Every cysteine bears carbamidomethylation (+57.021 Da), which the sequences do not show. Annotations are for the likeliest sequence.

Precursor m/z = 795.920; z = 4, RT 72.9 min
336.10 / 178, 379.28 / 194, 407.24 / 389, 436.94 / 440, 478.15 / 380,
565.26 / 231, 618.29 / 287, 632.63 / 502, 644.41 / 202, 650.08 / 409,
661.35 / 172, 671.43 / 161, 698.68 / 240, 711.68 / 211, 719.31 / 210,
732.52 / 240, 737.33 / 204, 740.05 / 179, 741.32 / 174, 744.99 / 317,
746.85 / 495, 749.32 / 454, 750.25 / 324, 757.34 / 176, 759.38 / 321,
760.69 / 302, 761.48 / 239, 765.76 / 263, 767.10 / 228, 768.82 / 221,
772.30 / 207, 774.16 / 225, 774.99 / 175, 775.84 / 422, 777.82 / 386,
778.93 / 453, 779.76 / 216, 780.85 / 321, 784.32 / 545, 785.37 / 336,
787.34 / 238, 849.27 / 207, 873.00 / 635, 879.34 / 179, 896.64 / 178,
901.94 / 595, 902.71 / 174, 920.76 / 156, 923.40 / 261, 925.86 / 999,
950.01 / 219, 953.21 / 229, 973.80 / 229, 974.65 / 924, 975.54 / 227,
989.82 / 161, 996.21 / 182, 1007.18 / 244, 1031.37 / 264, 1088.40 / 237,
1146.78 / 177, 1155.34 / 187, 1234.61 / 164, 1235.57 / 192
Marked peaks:
mz,ion
759.38,y(6)
436.94,y(7)++ +I
632.63,y(10)++ +YLD
650.08,y(16)+++
1031.37,y(17)++ +N
849.27,y(22)+++
873.00,y(23)+++ +A
336.10,b(3) +[-17.0265]-QSH
407.24,b(4) +A
478.15,b(5) +A
565.26,b(6) +S
737.33,b(8) +AT
879.34,b(10) +AA
1234.61,b(13) +KIN
1155.34,b(22)++
644.41,y(5)-H2O
719.31,b(8)-H2O
618.29,b(7)-H2O or b(13)++
901.94,b(18)++ or y(24)+++
925.86,y(15)++ or y(25)+++
Peptide call: [-17.0265]-QSHAASATAAKINPQDDLDYLDIPAFLRR [about even]; alternatively [-17.0265]-QSHAASATAAKLNPQDDLDYLDIPAFLRR [about even]
Leucine and isoleucine cannot be told apart here.
Neutral mass: 3179.651 Da

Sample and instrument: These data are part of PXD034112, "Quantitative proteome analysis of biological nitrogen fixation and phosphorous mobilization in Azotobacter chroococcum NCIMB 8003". Digestion enzyme: trypsin. Fragmentation was carried out by CID, with Orbitrap Fusion as the instrument. MS2 resolution: low (0.5 m/z tolerance).